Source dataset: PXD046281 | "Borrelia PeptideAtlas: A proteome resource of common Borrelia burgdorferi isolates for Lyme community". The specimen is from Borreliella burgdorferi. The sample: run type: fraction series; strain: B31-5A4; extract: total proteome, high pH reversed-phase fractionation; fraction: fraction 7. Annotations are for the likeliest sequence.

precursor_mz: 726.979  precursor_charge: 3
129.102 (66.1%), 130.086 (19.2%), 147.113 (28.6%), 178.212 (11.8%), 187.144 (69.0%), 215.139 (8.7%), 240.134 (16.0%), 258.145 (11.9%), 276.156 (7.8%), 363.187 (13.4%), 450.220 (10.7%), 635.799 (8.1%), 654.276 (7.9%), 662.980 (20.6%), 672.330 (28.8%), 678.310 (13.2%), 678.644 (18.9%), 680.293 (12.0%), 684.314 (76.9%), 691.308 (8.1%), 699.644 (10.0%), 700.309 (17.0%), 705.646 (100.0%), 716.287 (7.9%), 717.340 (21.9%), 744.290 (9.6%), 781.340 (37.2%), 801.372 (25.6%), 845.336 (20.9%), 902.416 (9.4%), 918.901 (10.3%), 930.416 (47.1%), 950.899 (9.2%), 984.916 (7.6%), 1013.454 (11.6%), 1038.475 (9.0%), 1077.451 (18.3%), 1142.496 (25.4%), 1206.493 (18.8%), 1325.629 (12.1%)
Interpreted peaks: 147.11 -> y1 +K, 276.16 -> y2 +E, 363.19 -> y3 +S, 450.22 -> y4 +S, 744.29 -> y6 +M[Oxidation]M[Oxidation], 845.34 -> y7 +T, 215.14 -> b2 +TI, 672.33 -> b6, 801.37 -> b7 +E, 930.42 -> b8 +E, 1077.45 -> b9 +M[Oxidation], 1206.49 -> b10 +E, 129.10 -> y1-H2O, 130.09 -> y1-NH3, 258.15 -> y2-H2O, 680.29 -> y6-CH4SO, 781.34 -> y7-CH4SO, 1038.48 -> y9-CH4SO, 1013.45 -> b9-CH4SO, 1142.50 -> b10-CH4SO, 187.14 -> a2, 902.42 -> a8, 705.65 -> prec-CH4SO 3+
Proposed sequence: TIGREDEEM[Oxidation]EKTM[Oxidation]M[Oxidation]SSEK
Confidence: 0.99
Next best: -
Theoretical neutral mass: 2177.9127 Da | Measured neutral mass: 2177.915 Da